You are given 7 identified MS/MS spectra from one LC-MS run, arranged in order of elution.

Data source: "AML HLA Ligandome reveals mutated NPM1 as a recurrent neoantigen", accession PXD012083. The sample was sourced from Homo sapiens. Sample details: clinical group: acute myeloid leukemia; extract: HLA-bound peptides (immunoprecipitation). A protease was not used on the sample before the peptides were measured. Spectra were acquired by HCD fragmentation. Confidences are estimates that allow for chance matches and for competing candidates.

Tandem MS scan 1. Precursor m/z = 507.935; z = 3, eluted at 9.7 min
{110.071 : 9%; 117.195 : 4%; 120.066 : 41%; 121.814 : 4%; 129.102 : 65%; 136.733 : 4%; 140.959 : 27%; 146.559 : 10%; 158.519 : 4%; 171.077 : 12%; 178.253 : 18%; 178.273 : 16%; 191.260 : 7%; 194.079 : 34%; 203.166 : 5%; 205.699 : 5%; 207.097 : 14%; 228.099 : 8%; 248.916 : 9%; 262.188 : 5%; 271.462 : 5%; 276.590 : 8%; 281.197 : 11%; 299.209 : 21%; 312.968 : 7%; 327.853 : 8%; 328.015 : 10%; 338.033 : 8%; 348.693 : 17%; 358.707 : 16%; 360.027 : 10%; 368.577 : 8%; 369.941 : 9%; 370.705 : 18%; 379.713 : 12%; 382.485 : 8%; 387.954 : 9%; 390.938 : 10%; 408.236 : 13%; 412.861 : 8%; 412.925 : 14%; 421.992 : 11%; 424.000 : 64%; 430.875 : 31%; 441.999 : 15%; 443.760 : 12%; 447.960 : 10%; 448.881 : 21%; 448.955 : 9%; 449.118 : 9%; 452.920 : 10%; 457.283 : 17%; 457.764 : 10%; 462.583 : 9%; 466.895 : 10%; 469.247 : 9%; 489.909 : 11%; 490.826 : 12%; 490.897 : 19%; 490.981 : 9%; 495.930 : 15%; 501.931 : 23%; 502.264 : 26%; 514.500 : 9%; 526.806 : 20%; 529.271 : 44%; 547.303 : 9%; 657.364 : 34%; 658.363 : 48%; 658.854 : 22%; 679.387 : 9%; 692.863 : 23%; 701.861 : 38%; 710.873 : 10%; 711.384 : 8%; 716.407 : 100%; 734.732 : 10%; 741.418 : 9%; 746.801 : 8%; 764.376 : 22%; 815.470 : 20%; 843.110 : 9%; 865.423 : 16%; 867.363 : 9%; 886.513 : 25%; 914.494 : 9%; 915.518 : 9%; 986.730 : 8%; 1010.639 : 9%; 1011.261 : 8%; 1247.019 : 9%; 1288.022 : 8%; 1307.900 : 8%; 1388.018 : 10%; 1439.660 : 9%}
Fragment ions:
* 658.363 = b13(2+)
* 529.271 = b5
* 120.066 = y1
* 701.861 = b14(2+)
* 657.364 = b6
* 502.264 = prec-NH3(3+)
* 886.513 = a9
* 501.931 = prec-H2O(3+)
* 692.863 = b14-H2O(2+)
* 764.376 = y8
* 370.705 = b7-H2O(2+)
* 865.423 = y9
* 207.097 = y2
* 379.713 = b7(2+)
* 457.764 = b9(2+)
* 914.494 = b9
Candidates:
1. RVGTDKTGVKSEGST (probable)

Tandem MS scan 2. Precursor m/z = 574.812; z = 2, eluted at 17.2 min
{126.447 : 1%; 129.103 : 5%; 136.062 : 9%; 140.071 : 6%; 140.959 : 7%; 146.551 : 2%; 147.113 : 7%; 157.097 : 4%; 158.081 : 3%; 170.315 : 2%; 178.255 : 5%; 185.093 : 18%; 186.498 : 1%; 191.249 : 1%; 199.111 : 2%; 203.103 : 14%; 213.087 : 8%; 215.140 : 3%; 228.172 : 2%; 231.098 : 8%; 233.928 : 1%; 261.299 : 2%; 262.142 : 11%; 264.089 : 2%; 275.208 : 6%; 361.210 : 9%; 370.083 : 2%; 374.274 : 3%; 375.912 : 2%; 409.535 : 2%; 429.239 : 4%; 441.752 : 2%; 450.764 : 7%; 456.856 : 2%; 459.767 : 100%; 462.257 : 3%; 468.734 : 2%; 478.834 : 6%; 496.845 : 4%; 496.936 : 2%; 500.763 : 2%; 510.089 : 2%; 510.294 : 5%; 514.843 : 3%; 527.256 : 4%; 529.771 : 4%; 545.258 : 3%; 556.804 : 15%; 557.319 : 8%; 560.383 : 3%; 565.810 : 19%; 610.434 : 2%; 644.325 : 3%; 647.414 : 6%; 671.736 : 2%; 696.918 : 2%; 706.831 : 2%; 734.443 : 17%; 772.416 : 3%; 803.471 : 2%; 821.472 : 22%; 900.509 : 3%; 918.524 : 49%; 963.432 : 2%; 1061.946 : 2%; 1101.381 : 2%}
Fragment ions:
* 459.767 = y9(2+)
* 918.524 = y9
* 821.472 = y8
* 565.810 = prec-H2O(2+)
* 185.093 = int PS
* 734.443 = y7
* 203.103 = a2
* 231.098 = b2
* 213.087 = b2-H2O
* 147.113 = y1
* 450.764 = y9-H2O(2+)
* 275.208 = y2
* 647.414 = y6
* 129.103 = y1-H2O
* 510.294 = y10(2+)
* 157.097 = int PS-CO
* 545.258 = int PSSSSV
* 900.509 = y9-H2O
* 374.274 = y3
* 560.383 = y5
* 228.172 = int VK
* 803.471 = y8-H2O
Candidates:
1. ETPSSSSVVKK (secure)

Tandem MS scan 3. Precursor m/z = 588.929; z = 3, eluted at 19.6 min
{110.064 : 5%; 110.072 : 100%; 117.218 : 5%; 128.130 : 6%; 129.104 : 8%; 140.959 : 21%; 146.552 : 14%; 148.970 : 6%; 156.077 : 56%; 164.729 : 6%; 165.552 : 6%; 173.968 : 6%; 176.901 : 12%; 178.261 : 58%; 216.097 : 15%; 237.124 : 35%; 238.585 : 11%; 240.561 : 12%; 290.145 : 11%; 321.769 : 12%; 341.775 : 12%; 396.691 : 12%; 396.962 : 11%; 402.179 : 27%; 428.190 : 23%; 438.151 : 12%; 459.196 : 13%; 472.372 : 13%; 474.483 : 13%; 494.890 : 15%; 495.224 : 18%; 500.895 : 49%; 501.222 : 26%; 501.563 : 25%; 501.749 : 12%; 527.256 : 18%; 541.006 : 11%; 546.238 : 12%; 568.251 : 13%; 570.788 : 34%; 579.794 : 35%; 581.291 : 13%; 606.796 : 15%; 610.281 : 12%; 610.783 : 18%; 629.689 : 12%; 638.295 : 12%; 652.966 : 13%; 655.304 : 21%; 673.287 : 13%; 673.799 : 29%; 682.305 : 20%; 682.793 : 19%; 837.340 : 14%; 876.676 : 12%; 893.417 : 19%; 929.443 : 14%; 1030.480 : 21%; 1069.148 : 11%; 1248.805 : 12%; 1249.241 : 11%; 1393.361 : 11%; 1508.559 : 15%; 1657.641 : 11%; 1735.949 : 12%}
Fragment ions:
* 110.072 = imm H
* 156.077 = y1
* 500.895 = y14(3+)
* 237.124 = a2
* 673.799 = y13-NH3(2+)
* 402.179 = b3
* 428.190 = y4
* 655.304 = y6
* 682.305 = y13(2+)
* 495.224 = y9-H2O(2+)
* 527.256 = y5
* 673.287 = y13-H2O(2+)
* 459.196 = b4
* 396.691 = y7(2+)
* 638.295 = y6-NH3
* 610.281 = y11(2+)
* 546.238 = b5
Candidates:
1. TYHGSPDQSHQVTGNH (secure)

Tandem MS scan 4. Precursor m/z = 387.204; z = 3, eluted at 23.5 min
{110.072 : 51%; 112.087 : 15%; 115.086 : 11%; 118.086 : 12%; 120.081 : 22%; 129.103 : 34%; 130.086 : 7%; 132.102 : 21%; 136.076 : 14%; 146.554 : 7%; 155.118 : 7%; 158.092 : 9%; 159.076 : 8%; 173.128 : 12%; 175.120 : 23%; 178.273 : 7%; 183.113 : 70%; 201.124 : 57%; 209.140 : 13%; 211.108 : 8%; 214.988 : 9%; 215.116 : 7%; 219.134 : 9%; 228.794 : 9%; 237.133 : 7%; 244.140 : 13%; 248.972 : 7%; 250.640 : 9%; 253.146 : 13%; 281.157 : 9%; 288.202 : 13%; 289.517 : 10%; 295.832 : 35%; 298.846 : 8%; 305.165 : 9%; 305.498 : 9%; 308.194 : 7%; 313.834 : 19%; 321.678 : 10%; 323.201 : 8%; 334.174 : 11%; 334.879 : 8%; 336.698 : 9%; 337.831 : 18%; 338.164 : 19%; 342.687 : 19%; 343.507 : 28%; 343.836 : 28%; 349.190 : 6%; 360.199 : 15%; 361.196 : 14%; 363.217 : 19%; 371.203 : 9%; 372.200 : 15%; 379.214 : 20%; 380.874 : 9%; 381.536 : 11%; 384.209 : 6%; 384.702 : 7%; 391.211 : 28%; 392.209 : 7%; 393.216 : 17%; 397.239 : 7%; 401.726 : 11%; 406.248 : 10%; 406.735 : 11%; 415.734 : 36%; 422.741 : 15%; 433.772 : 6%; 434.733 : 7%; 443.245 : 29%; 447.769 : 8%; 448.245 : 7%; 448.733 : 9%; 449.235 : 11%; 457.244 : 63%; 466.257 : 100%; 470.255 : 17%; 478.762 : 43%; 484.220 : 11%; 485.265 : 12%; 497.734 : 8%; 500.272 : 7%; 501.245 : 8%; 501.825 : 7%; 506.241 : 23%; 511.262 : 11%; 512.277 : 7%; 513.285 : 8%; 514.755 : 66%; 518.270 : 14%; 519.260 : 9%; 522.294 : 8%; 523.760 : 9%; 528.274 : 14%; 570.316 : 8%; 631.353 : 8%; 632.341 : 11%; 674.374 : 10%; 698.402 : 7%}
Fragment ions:
* 514.755 = b8(2+)
* 457.244 = b7(2+)
* 110.072 = imm H
* 391.211 = b3
* 506.241 = b8-NH3(2+)
* 120.081 = imm F
* 132.102 = y1
* 363.217 = a3
* 342.687 = b5(2+)
* 393.216 = b6(2+)
* 112.087 = imm R-NH3
* 528.274 = b4
* 244.140 = b2
* 334.174 = b5-NH3(2+)
* 632.341 = y5
* 381.536 = prec-NH3(3+)
* 448.733 = b7-NH3(2+)
* 501.245 = int RTQD
* 384.702 = b6-NH3(2+)
* 500.272 = a4
* 384.209 = b6-H2O(2+)
Candidates:
1. RSFHRTQDL (secure)

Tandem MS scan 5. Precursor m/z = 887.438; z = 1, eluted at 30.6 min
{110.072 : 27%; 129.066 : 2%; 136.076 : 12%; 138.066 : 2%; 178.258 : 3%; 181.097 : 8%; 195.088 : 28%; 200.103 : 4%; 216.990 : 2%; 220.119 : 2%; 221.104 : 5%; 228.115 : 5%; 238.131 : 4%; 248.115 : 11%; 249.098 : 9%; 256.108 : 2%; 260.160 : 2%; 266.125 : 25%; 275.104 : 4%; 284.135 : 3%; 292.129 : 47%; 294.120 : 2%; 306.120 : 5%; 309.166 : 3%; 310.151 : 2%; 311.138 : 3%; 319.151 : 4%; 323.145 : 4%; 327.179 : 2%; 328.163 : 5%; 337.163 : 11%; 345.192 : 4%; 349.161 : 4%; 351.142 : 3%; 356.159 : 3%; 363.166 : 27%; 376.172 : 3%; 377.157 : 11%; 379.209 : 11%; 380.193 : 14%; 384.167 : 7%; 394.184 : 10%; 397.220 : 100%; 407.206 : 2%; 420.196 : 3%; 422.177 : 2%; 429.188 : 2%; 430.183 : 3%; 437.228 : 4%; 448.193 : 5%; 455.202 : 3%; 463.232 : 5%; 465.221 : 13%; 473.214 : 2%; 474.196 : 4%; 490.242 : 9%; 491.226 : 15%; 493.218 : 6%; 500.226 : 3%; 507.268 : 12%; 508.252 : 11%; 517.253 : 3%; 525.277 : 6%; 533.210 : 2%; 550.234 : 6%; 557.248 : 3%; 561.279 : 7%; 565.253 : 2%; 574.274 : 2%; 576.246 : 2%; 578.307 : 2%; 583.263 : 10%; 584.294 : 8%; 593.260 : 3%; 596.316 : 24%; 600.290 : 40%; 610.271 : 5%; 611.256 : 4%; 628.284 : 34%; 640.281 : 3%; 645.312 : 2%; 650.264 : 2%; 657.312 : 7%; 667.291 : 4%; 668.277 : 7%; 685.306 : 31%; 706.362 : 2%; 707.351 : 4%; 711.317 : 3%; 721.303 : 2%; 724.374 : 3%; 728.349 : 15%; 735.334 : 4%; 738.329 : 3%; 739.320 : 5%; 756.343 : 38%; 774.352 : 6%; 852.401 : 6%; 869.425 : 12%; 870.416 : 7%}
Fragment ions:
* 397.220 = y4
* 292.129 = b2
* 600.290 = a5
* 756.343 = b7
* 628.284 = b5
* 685.306 = b6
* 195.088 = int HG
* 363.166 = b3
* 110.072 = imm H
* 266.125 = int QH
* 596.316 = y6
* 491.226 = b4
* 728.349 = a7
* 465.221 = int QAQH
* 869.425 = prec-H2O
* 136.076 = imm Y
* 337.163 = int AQH
* 379.209 = y4-H2O
* 508.252 = y5-NH3
* 394.184 = int AQHG
* 668.277 = b6-NH3
* 870.416 = prec-NH3
* 657.312 = a6
* 525.277 = y5
* 328.163 = int QAQ
* 610.271 = b5-H2O
* 739.320 = b7-NH3
* 463.232 = a4
* 707.351 = y7-NH3
* 200.103 = int QA
* 611.256 = b5-NH3
* 474.196 = b4-NH3
* 323.145 = int QHG
* 238.131 = int QH-CO
* 667.291 = b6-H2O
* 738.329 = b7-H2O
* 724.374 = y7
* 260.160 = y3
* 473.214 = b4-H2O
* 129.066 = int GA
Candidates:
1. YQAQHGAL (secure)

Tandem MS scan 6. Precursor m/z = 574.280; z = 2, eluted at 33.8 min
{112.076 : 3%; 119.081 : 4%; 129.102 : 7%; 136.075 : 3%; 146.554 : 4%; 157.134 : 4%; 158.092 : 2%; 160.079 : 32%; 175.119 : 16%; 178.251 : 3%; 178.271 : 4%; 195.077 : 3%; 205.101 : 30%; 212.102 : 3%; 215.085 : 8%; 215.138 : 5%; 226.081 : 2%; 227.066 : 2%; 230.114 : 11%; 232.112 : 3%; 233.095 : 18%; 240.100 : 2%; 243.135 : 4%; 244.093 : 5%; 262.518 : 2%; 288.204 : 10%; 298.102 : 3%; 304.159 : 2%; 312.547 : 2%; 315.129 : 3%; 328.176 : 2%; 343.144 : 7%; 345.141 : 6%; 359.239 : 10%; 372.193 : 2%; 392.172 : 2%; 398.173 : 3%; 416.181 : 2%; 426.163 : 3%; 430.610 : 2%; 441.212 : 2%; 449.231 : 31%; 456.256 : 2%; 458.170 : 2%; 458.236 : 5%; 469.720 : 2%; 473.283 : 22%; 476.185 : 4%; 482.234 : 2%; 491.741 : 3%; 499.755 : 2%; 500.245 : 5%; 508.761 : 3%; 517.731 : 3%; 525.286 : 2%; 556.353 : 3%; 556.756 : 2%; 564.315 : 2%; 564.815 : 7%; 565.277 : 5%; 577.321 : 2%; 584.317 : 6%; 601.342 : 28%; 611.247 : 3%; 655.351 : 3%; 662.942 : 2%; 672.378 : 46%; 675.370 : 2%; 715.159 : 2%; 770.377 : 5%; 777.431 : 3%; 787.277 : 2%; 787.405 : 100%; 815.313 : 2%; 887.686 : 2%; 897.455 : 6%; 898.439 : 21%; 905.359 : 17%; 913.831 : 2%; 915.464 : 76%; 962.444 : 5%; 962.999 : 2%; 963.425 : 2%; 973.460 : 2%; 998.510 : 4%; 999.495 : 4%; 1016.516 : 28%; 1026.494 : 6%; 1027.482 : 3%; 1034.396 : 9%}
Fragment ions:
* 787.405 = y7
* 915.464 = y8
* 672.378 = y6
* 449.231 = y8-H2O(2+)
* 205.101 = a2
* 601.342 = y5
* 1016.516 = y9
* 473.283 = y4
* 898.439 = y8-NH3
* 233.095 = b2
* 175.119 = y1
* 230.114 = int TQ
* 288.204 = y2
* 359.239 = y3
* 215.085 = b2-H2O
* 343.144 = b3-H2O
* 345.141 = int TQD
* 584.317 = y5-NH3
* 897.455 = y8-H2O
* 565.277 = prec-H2O(2+)
* 770.377 = y7-NH3
* 244.093 = int QD
* 500.245 = y9-NH3(2+)
* 458.236 = y8(2+)
* 998.510 = y9-H2O
* 999.495 = y9-NH3
* 476.185 = b4
* 212.102 = int TQ-H2O
* 655.351 = y6-NH3
* 508.761 = y9(2+)
* 315.129 = int QDA
* 456.256 = y4-NH3
* 328.176 = y6-NH3(2+)
* 499.755 = y9-H2O(2+)
* 458.170 = b4-H2O
* 158.092 = y1-NH3
* 416.181 = int TQDA
Candidates:
1. MTQDAQNALR (secure)

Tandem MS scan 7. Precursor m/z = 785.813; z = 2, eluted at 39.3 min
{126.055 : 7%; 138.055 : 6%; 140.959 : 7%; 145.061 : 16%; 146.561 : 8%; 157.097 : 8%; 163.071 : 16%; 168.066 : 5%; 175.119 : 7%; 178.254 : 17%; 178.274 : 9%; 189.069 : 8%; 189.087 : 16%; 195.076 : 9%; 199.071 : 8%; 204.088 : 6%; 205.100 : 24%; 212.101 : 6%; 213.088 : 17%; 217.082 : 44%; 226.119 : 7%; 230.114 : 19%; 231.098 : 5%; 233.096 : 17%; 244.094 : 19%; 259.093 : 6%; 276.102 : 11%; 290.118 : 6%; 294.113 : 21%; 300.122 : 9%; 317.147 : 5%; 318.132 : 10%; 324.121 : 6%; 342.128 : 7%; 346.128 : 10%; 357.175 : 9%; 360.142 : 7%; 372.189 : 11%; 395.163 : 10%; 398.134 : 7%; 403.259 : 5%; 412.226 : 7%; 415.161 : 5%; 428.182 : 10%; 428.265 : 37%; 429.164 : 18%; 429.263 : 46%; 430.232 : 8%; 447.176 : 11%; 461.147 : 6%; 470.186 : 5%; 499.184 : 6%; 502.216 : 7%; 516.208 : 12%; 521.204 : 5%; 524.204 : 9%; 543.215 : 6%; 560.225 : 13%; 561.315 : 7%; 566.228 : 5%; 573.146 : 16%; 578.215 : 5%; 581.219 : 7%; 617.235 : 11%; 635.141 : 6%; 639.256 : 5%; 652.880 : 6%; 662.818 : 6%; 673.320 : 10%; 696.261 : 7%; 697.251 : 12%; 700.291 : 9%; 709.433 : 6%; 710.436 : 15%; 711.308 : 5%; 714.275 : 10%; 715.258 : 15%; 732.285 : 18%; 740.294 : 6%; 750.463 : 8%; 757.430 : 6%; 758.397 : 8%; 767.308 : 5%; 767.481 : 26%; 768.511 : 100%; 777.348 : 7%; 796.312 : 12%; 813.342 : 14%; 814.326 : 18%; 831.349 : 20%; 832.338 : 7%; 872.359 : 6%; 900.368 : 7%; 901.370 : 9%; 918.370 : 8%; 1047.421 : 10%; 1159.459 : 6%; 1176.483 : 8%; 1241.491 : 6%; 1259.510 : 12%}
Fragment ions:
* 217.082 = b2
* 294.113 = y3
* 831.349 = b8
* 814.326 = b8-NH3
* 732.285 = b7
* 429.164 = b4-NH3
* 145.061 = y2-H2O
* 189.087 = a2
* 163.071 = y2
* 715.258 = b7-NH3
* 813.342 = b8-H2O
* 560.225 = b5
* 1259.510 = b12-H2O
* 276.102 = y3-H2O
* 447.176 = int SEET
* 428.182 = b4-H2O
* 714.275 = b7-H2O
* 1047.421 = b10
* 395.163 = y4
* 318.132 = b3
* 346.128 = int SEE
* 524.204 = y5
* 901.370 = b9-NH3
* 300.122 = b3-H2O
* 1176.483 = b11
* 199.071 = b2-H2O
* 918.370 = b9
* 900.368 = b9-H2O
* 342.128 = int EET-H2O
* 360.142 = int EET
* 543.215 = b5-NH3
* 1159.459 = b11-NH3
* 290.118 = int TMG
* 415.161 = int QNGD
Candidates:
1. SETQNGDVSEETMGS (secure)